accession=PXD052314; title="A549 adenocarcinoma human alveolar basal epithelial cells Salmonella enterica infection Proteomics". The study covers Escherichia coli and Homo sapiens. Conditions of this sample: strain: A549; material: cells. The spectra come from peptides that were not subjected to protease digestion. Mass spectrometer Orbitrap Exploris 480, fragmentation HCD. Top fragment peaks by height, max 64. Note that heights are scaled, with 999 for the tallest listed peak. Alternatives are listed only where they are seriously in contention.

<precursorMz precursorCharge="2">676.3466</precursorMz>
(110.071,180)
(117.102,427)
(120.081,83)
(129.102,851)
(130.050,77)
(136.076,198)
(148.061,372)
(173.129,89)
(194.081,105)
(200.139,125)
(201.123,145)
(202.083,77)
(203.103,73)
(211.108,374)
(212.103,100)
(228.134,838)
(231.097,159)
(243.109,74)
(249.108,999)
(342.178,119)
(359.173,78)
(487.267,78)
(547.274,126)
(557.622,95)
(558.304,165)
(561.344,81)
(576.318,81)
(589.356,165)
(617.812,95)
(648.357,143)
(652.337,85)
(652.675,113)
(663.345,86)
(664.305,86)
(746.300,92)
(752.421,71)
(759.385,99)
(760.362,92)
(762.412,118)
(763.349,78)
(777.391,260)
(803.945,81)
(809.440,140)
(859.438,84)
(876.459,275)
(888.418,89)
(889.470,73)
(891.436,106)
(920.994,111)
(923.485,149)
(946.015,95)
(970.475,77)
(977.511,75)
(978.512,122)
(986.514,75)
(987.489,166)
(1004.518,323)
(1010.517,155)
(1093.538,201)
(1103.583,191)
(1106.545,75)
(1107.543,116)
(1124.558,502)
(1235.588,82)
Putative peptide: VQNSNGYKIVTE
Estimated confidence: almost certain, 99%
Modifications: none; Calculated monoisotopic mass: 1350.6779 Da; Intensity explained: 54%; Backbone bonds with an ion: 10 of 11; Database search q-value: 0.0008; Protein: UDP-glucose 6-dehydrogenase (UGDH, O60701); Protein's organism: Homo sapiens; Precursor neutral mass: 1350.679 Da; Order not shown by the fragments: V1-Q2
Explained peaks: 130.05 = y1-18, 136.08 = imm Y, 148.06 = y1, 173.13 = int VT-28, 200.14 = a2, 201.12 = int VT, 202.08 = int NS, 211.11 = b2-17, 228.13 = b2, 231.10 = y2-18, 243.11 = int QN, 249.11 = y2, 342.18 = b3, 589.36 = y5, 617.81 = y11-18(2+), 752.42 = y6, 809.44 = y7, 891.44 = b8, 923.49 = y8, 986.51 = b9-18, 987.49 = b9-17, 1004.52 = b9, 1010.52 = y9, 1103.58 = b10, 1106.55 = y10-18, 1107.54 = y10-17, 1124.56 = y10, 1235.59 = y11-17